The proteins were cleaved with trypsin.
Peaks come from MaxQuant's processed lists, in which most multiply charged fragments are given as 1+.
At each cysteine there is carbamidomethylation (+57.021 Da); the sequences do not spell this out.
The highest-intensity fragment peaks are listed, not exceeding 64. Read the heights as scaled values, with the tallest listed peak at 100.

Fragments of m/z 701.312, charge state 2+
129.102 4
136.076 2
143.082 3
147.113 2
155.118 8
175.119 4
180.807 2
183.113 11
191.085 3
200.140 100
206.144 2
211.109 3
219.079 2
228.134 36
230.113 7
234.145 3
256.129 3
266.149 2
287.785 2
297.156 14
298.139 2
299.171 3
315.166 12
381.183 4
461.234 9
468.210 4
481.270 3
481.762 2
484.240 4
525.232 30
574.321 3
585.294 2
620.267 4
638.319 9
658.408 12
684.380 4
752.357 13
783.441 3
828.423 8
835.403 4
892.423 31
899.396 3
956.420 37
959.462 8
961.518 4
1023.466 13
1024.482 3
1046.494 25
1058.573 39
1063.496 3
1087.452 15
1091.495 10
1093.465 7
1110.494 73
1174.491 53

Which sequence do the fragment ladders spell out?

The 2+ precursor ion, m/z 701.312, has neutral mass 1400.609 Da.

Reading the y ions from the C-terminus, with water plus a proton (19.018) as the start:
y1 147.113: +128.095 = K
y2 234.145: +87.032 = S
y3 381.183: +147.038 = M(+15.99)
y4 468.210: +87.027 = S
y5 525.232: +57.022 = G
y6 638.319: +113.087 = L/I
y7 752.357: +114.038 = N
y8 899.396: +147.039 = M(+15.99)
y9 956.420: +57.024 = G
y10 1087.452: +131.032 = M
y11 1174.491: +87.039 = S
Delta (MH+ - last y): 227.13 = possibly A + R, or L/I + N, or Q + V (order not shown)

Take a proton (1.007) as the start and read the b series from the N-terminus:
b2 228.134: +227.127 = possibly A + R, or L/I + N, or Q + V (order not shown)
b3 315.166: +87.032 = S

From these steps alone: <gap 227.127>SMGM(ox)NLGSM(ox)SK. Any L could be I.

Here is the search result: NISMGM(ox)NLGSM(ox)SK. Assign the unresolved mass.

NI weighs 227.127, for the gap of 227.127.
Peptide mass: 1400.610 Da (calculated).

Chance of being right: 99%
Labelled peaks:
- y1-H2O, 129.102
- y1, 147.113
- SM-CO internal, 191.085
- a2, 200.140
- b2-NH3, 211.109
- SM internal, 219.079
- b2, 228.134
- y2, 234.145
- b3-H2O, 297.156
- b3-NH3, 298.139
- b3, 315.166
- y3, 381.183
- y5-CH4SO, 461.234
- y4, 468.210
- y5, 525.232
- y6-CH4SO, 574.321
- y6, 638.319
- y7, 752.357
- y8-CH4SO, 835.403
- y9-CH4SO, 892.423
- y8, 899.396
- y9, 956.420
- y10-CH4SO, 1023.466
- y10, 1087.452
- y11-CH4SO, 1110.494
- y11, 1174.491